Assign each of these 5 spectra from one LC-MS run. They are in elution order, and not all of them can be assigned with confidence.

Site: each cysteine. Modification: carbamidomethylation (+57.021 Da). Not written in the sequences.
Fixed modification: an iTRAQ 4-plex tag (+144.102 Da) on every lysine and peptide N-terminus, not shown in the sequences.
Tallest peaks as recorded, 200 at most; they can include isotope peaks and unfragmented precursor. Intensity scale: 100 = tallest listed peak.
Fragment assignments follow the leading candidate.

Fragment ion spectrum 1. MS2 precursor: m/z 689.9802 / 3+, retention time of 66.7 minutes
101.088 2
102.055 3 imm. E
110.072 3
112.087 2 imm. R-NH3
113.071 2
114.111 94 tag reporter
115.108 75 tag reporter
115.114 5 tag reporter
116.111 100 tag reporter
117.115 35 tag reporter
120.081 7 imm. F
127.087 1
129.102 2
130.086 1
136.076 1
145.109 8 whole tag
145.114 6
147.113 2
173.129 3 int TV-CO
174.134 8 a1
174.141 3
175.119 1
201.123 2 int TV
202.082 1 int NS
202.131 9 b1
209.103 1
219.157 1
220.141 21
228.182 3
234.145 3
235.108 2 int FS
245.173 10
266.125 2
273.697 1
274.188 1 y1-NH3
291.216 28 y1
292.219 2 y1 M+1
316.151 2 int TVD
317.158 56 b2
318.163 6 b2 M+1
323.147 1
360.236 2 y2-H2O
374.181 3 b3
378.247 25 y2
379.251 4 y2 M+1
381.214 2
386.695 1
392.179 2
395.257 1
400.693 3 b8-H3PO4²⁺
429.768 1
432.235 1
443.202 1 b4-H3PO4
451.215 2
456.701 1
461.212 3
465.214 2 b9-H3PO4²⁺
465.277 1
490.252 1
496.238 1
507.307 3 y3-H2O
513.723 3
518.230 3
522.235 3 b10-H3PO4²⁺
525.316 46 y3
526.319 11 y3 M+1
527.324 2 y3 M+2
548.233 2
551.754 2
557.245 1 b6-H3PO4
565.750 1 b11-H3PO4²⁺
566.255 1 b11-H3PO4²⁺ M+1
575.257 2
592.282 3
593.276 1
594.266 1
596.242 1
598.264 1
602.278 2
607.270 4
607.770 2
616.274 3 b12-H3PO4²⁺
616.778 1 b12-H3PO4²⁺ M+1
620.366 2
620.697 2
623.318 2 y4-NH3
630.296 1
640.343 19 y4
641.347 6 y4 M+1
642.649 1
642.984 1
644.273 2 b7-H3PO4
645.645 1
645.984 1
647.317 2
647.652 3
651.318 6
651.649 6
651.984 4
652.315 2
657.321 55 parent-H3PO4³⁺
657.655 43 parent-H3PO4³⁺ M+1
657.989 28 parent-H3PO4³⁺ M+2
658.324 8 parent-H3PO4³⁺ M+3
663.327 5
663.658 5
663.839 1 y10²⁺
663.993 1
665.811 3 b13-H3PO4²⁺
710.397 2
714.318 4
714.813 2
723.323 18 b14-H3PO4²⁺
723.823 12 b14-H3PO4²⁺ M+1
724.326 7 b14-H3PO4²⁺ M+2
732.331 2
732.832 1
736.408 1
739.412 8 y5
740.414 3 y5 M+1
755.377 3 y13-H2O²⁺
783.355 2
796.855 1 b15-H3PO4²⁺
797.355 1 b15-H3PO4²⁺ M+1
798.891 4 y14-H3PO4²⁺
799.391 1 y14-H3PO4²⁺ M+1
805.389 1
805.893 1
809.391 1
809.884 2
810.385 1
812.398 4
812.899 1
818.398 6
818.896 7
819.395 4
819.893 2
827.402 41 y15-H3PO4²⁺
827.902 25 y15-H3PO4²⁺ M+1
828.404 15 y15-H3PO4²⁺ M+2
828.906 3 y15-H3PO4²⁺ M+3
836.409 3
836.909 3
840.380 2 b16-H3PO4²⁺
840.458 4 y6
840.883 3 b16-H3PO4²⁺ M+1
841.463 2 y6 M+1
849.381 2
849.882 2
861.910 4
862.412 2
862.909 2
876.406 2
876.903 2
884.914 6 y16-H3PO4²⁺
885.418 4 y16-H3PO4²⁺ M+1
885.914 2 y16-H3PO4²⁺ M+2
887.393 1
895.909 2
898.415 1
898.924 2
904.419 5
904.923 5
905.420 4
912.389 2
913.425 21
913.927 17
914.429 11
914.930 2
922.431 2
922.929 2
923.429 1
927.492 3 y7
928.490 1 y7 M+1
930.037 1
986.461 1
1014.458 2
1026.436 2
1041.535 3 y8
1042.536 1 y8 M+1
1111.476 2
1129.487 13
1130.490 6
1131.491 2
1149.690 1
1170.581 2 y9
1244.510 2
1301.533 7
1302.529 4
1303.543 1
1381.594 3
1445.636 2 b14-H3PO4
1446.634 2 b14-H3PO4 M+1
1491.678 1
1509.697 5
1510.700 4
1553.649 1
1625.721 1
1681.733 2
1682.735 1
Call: GN[Deamidated]GS[Phospho]GGSRENSTVDFSK (90%)
Explained intensity: 72%
Bonds covered: 13 of 16

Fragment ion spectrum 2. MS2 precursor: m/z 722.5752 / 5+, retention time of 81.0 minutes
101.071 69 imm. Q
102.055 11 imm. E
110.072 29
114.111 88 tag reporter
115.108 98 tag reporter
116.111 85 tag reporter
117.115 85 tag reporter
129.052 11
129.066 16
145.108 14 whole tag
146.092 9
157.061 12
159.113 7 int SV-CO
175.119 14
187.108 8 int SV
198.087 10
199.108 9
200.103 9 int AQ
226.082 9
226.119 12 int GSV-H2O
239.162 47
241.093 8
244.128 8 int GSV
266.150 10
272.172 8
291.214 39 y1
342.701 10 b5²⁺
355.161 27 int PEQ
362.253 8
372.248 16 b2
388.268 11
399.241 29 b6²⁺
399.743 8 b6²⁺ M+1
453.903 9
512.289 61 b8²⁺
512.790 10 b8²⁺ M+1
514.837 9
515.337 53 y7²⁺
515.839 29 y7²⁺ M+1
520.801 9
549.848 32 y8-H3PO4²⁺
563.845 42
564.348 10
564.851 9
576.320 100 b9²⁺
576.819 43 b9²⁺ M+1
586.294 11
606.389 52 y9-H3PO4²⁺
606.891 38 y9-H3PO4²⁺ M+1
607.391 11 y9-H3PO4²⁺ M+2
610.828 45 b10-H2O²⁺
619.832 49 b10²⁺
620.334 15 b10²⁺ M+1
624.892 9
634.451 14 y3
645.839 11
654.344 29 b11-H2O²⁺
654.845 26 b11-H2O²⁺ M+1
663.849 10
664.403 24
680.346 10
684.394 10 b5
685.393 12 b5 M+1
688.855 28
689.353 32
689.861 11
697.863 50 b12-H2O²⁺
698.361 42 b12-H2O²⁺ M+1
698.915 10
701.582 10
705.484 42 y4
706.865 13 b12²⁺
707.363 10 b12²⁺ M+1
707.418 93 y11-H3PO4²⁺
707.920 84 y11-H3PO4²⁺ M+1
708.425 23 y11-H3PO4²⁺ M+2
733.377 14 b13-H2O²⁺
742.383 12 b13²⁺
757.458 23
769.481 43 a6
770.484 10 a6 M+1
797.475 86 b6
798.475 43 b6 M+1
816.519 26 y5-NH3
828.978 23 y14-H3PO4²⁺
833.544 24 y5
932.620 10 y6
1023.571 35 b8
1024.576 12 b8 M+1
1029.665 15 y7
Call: ARPSQLPEQSSSAQQNGSVSDIS[Phospho]PVQAAKK via the M+1 peak (99%)
Explained intensity: 80%
Bonds covered: 14 of 29

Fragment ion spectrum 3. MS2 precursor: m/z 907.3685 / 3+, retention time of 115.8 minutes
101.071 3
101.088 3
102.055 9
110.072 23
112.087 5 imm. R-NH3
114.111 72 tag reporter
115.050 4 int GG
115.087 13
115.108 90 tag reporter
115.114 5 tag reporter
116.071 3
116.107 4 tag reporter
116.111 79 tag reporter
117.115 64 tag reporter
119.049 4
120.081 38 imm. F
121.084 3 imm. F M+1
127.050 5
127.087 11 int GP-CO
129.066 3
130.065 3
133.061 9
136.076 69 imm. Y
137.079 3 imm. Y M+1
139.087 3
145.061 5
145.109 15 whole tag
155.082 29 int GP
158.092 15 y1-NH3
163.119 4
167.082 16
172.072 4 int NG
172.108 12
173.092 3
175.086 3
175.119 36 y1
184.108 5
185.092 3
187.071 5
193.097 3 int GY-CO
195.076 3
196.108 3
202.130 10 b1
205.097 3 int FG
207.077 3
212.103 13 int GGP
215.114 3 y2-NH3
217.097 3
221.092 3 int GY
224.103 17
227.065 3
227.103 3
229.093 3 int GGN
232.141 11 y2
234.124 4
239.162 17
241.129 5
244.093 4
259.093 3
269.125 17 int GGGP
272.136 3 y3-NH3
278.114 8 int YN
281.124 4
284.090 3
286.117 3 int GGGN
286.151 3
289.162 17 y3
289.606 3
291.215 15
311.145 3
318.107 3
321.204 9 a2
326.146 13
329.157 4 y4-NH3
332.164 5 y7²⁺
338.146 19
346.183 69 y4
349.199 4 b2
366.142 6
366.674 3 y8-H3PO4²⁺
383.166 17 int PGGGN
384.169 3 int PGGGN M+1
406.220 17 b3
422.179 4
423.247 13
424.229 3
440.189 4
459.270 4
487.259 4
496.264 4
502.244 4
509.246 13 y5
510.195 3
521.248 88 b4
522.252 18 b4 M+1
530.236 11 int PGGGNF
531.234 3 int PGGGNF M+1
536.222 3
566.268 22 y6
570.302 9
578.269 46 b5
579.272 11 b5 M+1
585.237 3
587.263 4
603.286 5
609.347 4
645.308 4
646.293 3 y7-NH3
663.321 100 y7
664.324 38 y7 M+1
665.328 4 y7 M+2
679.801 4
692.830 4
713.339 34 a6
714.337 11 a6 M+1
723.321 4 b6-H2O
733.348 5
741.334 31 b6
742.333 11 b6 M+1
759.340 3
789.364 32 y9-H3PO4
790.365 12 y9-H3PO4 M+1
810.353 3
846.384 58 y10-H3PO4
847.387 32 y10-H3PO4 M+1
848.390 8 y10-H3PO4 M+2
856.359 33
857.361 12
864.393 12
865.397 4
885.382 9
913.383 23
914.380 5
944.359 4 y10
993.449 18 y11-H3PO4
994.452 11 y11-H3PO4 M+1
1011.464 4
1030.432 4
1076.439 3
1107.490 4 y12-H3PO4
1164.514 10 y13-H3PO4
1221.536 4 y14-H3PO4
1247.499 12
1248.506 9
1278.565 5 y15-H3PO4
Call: GFGDGYNGYGGGPGGGNFGGS[Phospho]PGYGGGR via the M+1 peak (99%)
Explained intensity: 74%
Bonds covered: 14 of 27

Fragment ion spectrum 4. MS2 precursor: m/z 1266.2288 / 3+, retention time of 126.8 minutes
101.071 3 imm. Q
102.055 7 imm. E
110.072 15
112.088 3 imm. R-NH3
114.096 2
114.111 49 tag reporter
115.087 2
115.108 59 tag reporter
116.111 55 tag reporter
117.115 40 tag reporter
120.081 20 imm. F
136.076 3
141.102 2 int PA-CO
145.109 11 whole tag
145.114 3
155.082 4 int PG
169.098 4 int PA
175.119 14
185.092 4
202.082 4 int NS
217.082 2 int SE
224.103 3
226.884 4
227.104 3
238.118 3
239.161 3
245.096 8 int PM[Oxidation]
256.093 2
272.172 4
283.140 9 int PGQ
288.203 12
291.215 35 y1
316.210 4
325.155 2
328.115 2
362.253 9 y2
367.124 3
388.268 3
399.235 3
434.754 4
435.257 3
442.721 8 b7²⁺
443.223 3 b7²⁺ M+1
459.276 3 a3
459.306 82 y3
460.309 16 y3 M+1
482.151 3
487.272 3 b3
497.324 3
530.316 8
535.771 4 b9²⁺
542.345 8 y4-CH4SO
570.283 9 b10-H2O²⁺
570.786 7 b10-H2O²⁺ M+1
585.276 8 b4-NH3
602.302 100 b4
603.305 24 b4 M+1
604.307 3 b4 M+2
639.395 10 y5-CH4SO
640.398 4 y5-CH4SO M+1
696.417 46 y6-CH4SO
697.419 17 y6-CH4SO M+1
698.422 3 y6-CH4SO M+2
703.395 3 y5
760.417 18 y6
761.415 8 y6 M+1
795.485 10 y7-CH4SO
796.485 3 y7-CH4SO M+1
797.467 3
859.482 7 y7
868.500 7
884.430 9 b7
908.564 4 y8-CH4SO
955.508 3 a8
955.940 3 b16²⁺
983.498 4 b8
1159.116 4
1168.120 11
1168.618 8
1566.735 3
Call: GREDPGQVSSFFNSEEAES[Phospho]GEDEDIVGPM[Oxidation]PAK via the M+2 peak (55%); else GREDPGQVSS[Phospho]FFNSEEAESGEDEDIVGPM[Oxidation]PAK via the M+2 peak (20%); else GREDPGQVSSFFN[Deamidated]SEEAES[Phospho]GEDEDIVGPM[Oxidation]PAK via the M+1 peak (10%)

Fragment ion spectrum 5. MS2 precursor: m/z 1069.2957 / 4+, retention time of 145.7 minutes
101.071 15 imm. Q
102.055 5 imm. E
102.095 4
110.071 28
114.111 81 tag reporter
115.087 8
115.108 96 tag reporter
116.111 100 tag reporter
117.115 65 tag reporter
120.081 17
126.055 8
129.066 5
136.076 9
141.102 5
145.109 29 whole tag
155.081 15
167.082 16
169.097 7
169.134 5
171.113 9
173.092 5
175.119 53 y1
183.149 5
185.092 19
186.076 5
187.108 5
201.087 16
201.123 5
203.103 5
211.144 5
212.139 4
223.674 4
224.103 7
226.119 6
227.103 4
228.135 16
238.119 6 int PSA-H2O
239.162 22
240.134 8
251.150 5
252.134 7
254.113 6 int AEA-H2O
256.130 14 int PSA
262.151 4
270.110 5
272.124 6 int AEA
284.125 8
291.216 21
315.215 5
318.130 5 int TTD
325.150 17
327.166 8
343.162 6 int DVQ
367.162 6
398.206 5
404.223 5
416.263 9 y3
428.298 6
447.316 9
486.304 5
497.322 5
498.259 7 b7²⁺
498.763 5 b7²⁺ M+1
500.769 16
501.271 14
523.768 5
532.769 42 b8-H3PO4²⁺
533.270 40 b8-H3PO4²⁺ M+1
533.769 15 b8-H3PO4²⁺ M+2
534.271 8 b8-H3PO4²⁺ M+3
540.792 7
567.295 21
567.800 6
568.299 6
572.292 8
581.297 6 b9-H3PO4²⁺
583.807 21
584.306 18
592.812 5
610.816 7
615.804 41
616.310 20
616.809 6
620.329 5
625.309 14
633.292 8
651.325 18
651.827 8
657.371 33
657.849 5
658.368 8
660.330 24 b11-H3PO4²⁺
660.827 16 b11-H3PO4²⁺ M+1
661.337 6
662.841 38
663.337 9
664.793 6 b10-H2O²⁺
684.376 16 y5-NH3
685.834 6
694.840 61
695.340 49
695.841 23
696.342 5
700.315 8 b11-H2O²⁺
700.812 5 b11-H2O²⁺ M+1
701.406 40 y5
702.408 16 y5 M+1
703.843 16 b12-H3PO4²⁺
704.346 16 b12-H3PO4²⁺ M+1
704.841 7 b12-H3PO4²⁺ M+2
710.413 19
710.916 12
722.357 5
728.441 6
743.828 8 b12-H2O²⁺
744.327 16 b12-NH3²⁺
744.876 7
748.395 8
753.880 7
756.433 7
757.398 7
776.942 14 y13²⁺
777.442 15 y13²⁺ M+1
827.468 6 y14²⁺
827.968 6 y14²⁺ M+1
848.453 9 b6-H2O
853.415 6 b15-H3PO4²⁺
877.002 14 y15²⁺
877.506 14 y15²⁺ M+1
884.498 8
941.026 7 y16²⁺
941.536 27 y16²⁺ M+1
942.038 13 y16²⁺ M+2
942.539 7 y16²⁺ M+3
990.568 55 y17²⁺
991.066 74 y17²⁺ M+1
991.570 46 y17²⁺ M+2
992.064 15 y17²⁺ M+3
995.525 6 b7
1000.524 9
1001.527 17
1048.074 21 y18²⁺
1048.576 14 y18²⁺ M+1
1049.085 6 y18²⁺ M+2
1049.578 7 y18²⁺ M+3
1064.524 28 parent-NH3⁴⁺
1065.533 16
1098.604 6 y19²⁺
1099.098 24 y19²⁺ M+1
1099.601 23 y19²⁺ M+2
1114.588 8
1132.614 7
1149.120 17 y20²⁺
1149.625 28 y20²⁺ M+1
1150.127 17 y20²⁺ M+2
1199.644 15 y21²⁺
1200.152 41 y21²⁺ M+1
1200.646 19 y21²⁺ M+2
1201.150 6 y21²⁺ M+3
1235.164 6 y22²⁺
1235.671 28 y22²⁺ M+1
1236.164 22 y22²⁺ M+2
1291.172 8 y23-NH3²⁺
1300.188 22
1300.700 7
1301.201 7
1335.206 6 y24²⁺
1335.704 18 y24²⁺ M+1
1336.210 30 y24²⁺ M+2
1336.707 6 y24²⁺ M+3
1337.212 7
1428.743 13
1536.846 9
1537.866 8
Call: M[Oxidation]KGSASES[Phospho]PSASVAEATTTDVQVTPTALLQLDREQIR via the M+2 peak (80%); else M[Oxidation]KGS[Phospho]ASESPSASVAEATTTDVQVTPTALLQLDREQIR via the M+2 peak (10%); else M[Oxidation]KGSAS[Phospho]ESPSASVAEATTTDVQVTPTALLQLDREQIR via the M+2 peak (5%)
Positional isomers that this scan does not fully resolve.

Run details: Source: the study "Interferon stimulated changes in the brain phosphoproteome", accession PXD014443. This one is from Mus musculus. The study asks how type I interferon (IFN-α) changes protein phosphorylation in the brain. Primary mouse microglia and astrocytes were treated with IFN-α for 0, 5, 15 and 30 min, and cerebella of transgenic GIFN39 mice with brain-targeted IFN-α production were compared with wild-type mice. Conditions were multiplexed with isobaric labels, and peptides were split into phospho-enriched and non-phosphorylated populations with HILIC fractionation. Sample conditions: material: primary astrocytes; extract: singly phosphorylated peptides; fraction: 2. The peptides result from digestion with trypsin. Instrument used: Q Exactive.